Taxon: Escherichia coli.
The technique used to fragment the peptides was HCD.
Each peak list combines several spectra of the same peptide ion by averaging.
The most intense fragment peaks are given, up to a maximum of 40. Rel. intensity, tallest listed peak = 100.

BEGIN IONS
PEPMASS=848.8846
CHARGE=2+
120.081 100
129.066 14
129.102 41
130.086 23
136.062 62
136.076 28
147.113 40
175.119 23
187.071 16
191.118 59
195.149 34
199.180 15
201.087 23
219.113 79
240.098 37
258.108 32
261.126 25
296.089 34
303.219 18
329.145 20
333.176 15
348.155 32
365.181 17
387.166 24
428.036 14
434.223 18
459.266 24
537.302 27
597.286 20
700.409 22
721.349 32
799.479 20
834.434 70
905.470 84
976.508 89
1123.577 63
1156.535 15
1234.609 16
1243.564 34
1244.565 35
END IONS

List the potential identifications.
FAEQFAALS[Phospho]DNYLK [almost certain]

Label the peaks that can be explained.
ion	m/z
y1	147.113
y4	537.302
b2	219.113
b3	348.155
y1-H2O	129.102
y1-NH3	130.086
y6-H3PO4	721.349
y7-H3PO4	834.434
y8-H3PO4	905.470
y9-H3PO4	976.508
y10-H3PO4	1123.577
a2	191.118
internal AE	201.087
internal EQ-H2O	240.098
internal EQ	258.108
internal AEQ	329.145
F immonium	120.081
Y immonium	136.076

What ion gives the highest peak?
m/z 120.081 represents F immonium, namely the immonium ion of phenylalanine.